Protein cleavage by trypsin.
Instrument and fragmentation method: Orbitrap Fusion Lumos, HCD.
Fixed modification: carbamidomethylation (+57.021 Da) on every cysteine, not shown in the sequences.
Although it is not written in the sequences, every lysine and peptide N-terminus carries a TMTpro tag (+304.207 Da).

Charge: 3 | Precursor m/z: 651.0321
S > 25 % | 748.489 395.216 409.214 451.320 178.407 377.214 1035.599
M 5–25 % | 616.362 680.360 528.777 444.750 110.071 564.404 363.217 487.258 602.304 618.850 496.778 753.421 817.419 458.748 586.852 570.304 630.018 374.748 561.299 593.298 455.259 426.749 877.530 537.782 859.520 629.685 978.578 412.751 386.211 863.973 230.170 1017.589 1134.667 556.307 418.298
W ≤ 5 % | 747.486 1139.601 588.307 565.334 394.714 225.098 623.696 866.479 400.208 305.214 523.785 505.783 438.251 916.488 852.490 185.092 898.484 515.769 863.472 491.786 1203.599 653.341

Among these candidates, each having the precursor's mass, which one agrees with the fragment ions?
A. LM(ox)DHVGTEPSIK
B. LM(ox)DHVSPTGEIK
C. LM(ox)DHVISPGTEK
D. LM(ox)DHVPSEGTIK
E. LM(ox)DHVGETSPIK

Candidate A. Match counts for b and y ions: 19 for A, 11 for B, 10 for C, 11 for D and 17 for E.

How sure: 0.99
Peak identities:
m/z 110.071: immonium H
m/z 185.092: internal-PS
m/z 305.214: intact tag
m/z 374.748: y4^2
m/z 400.208: b4-H2O^2
m/z 409.214: b4^2
m/z 418.298: b1
m/z 451.320: y1
m/z 458.748: b5^2
m/z 487.258: b6^2
m/z 528.777: b7-H2O^2
m/z 537.782: b7^2
m/z 564.404: y2
m/z 565.334: b2
m/z 593.298: b8-H2O^2
m/z 602.304: b8^2
m/z 616.362: b3-CH4SO
m/z 680.360: b3
m/z 748.489: y4
m/z 753.421: b4-CH4SO
m/z 817.419: b4
m/z 852.490: b5-CH4SO
m/z 859.520: y5-H2O
m/z 877.530: y5
m/z 898.484: b5-H2O
m/z 916.488: b5
m/z 978.578: y6
m/z 1017.589: y7-H2O
m/z 1035.599: y7
m/z 1134.667: y8
m/z 1139.601: b8-CH4SO
m/z 1203.599: b8